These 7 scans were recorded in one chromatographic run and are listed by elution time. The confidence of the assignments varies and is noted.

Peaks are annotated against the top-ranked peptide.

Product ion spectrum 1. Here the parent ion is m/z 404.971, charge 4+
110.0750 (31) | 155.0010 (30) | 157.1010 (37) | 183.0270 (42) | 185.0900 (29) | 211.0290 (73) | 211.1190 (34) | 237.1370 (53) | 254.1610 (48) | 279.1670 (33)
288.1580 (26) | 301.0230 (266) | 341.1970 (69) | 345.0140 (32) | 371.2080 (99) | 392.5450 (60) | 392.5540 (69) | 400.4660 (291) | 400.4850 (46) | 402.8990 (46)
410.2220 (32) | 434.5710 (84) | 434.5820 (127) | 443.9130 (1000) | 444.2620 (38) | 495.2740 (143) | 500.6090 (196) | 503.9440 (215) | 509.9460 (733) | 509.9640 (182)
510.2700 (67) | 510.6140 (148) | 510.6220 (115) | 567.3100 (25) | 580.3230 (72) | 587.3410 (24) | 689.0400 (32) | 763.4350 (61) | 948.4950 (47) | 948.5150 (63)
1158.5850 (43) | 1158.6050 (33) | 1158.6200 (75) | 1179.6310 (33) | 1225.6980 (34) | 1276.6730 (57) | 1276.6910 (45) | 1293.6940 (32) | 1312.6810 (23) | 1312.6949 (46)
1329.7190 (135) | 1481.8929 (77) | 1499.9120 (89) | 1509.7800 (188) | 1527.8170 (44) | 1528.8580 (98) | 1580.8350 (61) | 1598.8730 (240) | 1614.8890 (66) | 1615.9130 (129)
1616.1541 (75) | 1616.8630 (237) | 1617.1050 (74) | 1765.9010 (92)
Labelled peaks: y3 = 288.1580; y12 = 1179.6310; y13 = 1276.6730; y15+++ = 510.6140; b2 = 185.0900; b3 = 341.1970; b8++ = 410.2220; b9 = 948.4950; b10++ = 510.2700; b11+++ = 392.5540; b13 = 1329.7190; b13+++ = 443.9130; b15 = 1527.8170; b15+++ = 509.9460; y6-H2O = 580.3230; b4-NH3++ = 211.1190; b11-NH3 = 1158.6200; b13-NH3 = 1312.6810; b15-H2O = 1509.7800; a2 = 157.1010; parent-H2O++++ = 400.4660; parent = 1616.8630; int PR = 254.1610
Leading candidate: SPRPPRAGEARPGPTA
Confidence in the match: confident, 99%
Monoisotopic mass: 1615.8543 Da
Taxon: Homo sapiens
Order not fixed by the main ion series: P5-G8, P12-G13, P14-T15

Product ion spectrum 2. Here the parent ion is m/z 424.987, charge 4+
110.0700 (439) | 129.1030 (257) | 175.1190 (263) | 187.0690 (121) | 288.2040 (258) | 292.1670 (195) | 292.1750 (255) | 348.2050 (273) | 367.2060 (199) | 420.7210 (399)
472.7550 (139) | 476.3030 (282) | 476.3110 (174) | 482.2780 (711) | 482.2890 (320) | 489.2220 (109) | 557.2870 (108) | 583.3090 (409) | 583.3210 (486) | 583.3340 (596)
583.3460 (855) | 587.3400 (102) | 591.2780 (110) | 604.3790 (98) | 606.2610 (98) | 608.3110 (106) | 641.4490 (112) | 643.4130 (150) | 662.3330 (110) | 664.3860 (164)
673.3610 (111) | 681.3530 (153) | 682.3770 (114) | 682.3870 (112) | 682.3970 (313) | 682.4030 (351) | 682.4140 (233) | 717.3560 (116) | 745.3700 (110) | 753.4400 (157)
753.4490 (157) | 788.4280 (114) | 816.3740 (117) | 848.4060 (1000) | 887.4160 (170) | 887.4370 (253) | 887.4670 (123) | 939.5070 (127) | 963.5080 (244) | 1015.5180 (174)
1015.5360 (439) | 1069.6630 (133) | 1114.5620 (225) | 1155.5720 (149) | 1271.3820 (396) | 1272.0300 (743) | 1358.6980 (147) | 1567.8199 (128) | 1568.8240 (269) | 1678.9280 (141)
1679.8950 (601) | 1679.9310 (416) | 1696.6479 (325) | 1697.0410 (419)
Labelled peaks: y1 = 175.1190; y2 = 288.2040; y4 = 482.2780; y5 = 583.3340; y5++ = 292.1670; y6 = 682.3970; y7 = 753.4400; y9 = 939.5070; y13 = 1358.6980; y15 = 1568.8240; b4 = 476.3030; b5 = 604.3790; b9++ = 472.7550; b10 = 1015.5360; b12++ = 608.3110; y6-H2O = 664.3860; b5-NH3 = 587.3400; parent-NH3++++ = 420.7210; int PIH = 348.2050; H immonium = 110.0700
Leading candidate: KPIHQGPDAAVTGHIR
Confidence in the match: confident, 99%
Monoisotopic mass: 1695.9169 Da
Taxon: Homo sapiens
Order not fixed by the main ion series: P2-I3, G6-P7, D8-A9, G13-H14

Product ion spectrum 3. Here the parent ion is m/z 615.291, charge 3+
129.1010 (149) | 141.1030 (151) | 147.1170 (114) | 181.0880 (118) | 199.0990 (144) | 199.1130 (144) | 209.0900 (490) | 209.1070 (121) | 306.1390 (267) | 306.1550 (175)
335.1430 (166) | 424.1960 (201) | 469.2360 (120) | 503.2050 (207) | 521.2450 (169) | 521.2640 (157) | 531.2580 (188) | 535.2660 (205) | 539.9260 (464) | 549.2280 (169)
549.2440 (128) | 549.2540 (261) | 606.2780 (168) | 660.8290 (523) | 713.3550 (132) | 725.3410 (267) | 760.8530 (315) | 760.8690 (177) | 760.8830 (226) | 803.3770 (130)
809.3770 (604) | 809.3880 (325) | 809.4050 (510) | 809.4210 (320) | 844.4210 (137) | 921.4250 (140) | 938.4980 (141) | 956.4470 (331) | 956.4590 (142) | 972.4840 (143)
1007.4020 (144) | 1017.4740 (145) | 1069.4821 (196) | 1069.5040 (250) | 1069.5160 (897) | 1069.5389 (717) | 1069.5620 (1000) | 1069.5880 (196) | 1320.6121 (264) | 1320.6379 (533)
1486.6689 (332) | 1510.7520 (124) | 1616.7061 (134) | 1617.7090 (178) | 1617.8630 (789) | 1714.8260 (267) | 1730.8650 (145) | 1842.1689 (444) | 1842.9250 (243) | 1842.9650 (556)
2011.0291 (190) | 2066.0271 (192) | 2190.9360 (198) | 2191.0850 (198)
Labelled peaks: y8 = 844.4210; y10 = 972.4840; y11 = 1069.5389; y11++ = 535.2660; y14 = 1320.6379; y14++ = 660.8290; y15++ = 725.3410; y16++ = 760.8690; y17++ = 809.3880; y17+++ = 539.9260; y18 = 1714.8260; b2-H2O = 209.0900; b3-H2O = 306.1390; a2 = 199.1130; int PAEGGH = 549.2440
Leading candidate: EPPAEGGHPGAAQRGQGDL
Confidence in the match: fairly confident, 90%
Monoisotopic mass: 1842.8609 Da
Taxon: Homo sapiens
Order not fixed by the main ion series: G6-H8, G10-A11, A12-L19

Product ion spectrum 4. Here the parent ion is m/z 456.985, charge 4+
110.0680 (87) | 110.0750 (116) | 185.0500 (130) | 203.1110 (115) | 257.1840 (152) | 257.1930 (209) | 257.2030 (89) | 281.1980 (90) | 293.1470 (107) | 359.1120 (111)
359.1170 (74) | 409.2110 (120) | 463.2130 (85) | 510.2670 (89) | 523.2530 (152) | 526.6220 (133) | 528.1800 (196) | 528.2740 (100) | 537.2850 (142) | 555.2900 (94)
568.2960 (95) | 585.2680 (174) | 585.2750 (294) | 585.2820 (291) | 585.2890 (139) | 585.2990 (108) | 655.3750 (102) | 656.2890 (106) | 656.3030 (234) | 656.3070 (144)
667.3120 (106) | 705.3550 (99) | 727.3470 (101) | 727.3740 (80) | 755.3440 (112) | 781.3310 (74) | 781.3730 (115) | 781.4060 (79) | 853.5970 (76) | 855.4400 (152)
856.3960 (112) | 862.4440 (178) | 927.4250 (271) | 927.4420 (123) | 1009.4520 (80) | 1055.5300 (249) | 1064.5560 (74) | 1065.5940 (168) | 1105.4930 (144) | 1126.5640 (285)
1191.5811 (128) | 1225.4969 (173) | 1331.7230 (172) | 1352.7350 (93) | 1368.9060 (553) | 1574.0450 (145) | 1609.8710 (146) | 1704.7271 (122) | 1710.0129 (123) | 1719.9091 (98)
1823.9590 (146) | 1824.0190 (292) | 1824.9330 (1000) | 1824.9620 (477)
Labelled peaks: y5 = 585.2750; y5++ = 293.1470; y6 = 656.3070; y7 = 727.3470; y8 = 856.3960; y9 = 927.4250; y10 = 1055.5300; y10++ = 528.2740; y11 = 1126.5640; y12+++ = 409.2110; y16++ = 855.4400; b3 = 359.1170; b11++ = 585.2990; y11-NH3++ = 555.2900; parent = 1824.9330
Leading candidate: DNEIKVAKAEAAGHRDT
Confidence in the match: confident, 99%
Monoisotopic mass: 1823.9126 Da
Taxon: Homo sapiens
Order not fixed by the main ion series: N2-E3, I4-K5, G13-T17

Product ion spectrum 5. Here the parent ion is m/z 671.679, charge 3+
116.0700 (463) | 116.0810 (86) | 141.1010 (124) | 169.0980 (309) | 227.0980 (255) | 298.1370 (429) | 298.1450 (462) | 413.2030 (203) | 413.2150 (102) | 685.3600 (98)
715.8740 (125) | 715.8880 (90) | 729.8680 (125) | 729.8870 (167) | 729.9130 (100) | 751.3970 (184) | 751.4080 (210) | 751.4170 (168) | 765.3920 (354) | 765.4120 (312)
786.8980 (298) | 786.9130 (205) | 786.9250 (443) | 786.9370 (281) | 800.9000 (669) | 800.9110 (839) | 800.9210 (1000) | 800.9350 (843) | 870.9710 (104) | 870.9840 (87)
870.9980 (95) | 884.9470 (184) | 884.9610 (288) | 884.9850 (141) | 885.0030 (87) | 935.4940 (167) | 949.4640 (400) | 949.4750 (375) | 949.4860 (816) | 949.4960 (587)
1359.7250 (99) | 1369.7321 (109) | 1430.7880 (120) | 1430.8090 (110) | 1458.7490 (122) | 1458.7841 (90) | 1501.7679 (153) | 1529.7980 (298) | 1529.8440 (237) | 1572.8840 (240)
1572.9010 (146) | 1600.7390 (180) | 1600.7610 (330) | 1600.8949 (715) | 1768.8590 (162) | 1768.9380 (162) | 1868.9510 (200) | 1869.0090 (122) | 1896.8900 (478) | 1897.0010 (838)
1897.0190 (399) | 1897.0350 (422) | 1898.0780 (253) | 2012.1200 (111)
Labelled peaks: y1 = 116.0700; y4 = 413.2030; b16 = 1458.7490; b16++ = 729.8870; b17 = 1529.7980; b17++ = 765.3920; b18++ = 800.9210; b20 = 1768.9380; b20++ = 884.9610; b21++ = 949.4860; y2-H2O = 227.0980; y3-H2O = 298.1370; b15-H2O = 1369.7321; b15-H2O++ = 685.3600
Leading candidate: GPPRPSRGPAAAQGSAAAPAEP
Confidence in the match: tentative, 60%
Runners-up: something unlisted, tentative, 40%

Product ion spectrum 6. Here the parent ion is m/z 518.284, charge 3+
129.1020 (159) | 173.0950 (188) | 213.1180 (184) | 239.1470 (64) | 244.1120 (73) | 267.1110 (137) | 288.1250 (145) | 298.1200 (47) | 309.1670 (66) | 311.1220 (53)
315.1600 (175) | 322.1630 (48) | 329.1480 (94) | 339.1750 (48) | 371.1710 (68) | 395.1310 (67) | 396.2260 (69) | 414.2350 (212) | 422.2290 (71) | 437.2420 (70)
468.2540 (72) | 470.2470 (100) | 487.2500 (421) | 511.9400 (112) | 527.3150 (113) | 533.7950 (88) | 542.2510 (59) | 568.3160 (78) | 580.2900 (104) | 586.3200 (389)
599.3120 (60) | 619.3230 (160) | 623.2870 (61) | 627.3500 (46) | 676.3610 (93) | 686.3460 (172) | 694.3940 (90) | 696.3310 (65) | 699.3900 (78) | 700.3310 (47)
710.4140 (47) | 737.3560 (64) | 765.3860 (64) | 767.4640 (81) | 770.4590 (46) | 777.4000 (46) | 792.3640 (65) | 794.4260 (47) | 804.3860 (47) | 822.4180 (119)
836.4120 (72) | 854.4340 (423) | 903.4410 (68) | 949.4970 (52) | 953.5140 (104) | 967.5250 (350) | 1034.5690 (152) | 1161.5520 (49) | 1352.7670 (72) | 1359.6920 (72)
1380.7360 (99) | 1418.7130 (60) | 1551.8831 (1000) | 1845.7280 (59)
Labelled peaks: y2 = 173.0950; y3 = 288.1250; y5 = 487.2500; y6 = 586.3200; y7 = 699.3900; y8 = 770.4590; y14 = 1352.7670; b3 = 329.1480; b6 = 599.3120; b7 = 686.3460; b9 = 854.4340; b10 = 967.5250; b11++ = 533.7950; b14 = 1380.7360; y6-H2O = 568.3160; b8-H2O = 765.3860; b9-H2O = 836.4120; b10-H2O = 949.4970; int VAKD = 414.2350
Leading candidate: AEQAKASPALVAKDPG
Confidence in the match: confident, 99%
Monoisotopic mass: 1551.8257 Da
Taxon: Homo sapiens
Order not fixed by the main ion series: A1-E2, A4-A6, A12-K13, P15-G16

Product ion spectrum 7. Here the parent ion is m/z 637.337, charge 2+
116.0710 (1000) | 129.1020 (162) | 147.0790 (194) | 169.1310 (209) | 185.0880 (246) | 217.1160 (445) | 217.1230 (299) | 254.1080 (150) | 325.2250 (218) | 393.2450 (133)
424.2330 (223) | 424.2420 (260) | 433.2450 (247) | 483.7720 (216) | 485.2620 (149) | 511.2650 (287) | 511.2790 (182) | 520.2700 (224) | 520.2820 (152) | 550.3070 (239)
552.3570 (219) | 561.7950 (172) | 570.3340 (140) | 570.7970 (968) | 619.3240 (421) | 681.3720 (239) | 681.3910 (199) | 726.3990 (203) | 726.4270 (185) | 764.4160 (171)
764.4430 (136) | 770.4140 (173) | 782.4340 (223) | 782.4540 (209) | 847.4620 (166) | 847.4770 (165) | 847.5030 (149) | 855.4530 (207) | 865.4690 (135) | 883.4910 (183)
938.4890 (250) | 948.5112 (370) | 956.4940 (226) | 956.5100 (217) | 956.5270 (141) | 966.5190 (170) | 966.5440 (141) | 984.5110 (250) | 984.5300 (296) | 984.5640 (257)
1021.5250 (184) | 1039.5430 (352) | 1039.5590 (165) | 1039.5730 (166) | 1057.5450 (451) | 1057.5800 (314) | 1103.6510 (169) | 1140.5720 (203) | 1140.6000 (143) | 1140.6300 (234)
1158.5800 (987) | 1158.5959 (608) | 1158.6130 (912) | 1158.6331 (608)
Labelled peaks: y1 = 116.0710; y2 = 217.1160; y11++ = 550.3070; b6 = 570.3340; b8 = 726.4270; b9 = 855.4530; b10 = 956.5100; b11 = 1057.5450; b12 = 1158.5959; y10-H2O = 984.5300; b3-H2O = 254.1080; b10-H2O = 938.4890; b11-H2O = 1039.5430; b11-H2O++ = 520.2700; b12-H2O = 1140.6000; b12-H2O++ = 570.7970; a2 = 147.0790; int PVK = 325.2250; int PVKAGV = 552.3570
Leading candidate: SSPVKAGVETTTP
Confidence in the match: confident, 99%
Monoisotopic mass: 1272.6561 Da
Order not fixed by the main ion series: P3-A6, G7-V8

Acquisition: Origin (species): Homo sapiens. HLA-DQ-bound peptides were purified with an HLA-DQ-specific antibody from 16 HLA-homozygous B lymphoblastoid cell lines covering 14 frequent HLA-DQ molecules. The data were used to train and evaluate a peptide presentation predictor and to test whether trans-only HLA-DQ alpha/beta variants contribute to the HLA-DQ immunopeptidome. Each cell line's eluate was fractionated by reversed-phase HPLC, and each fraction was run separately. Sample conditions: run type: fraction series; strain: IHW09043; material: HLA-homozygous B lymphoblastoid cells; medium: RPMI with 15% fetal bovine serum and sodium pyruvate; extract: HLA-DQ-bound peptides (SPVL3 antibody affinity eluate); fraction: RP-HPLC fraction 16. Measurement was carried out with no protease digestion. Run on TripleTOF 5600.